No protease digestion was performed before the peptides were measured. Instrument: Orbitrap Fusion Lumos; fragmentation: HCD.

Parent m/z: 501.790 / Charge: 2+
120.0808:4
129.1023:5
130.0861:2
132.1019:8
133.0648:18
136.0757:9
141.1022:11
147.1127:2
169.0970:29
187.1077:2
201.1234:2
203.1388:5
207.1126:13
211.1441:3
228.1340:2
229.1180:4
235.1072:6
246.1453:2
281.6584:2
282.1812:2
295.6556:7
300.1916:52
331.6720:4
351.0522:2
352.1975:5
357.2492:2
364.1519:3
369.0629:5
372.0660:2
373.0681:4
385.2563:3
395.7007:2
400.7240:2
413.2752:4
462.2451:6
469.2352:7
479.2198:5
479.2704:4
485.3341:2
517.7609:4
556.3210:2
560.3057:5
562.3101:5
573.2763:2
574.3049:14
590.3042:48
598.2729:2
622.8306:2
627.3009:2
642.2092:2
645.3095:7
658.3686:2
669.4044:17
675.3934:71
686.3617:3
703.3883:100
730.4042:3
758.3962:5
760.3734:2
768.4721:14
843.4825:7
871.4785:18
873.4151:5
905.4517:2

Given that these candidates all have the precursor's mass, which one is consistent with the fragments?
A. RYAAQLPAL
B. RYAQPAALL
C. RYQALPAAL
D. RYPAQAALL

A. Compare the matched b and y ions: 11 for A, 3 for B, 4 for C and 3 for D.

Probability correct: 0.99
What each peak is:
y_1	132.1019
immonium Y	136.0757
internal-PA-CO	141.1022
internal-PA	169.0970
y_2	203.1388
internal-YA-CO	207.1126
internal-LP	211.1441
internal-YA	235.1072
y_3-H2O	282.1812
b_5²⁺	295.6556
y_3	300.1916
b_6²⁺	352.1975
b_7²⁺	400.7240
y_4	413.2752
b_4	462.2451
a_5	562.3101
b_5-NH3	573.2763
b_5	590.3042
a_6	675.3934
b_6-NH3	686.3617
b_6	703.3883
a_8	843.4825
b_8	871.4785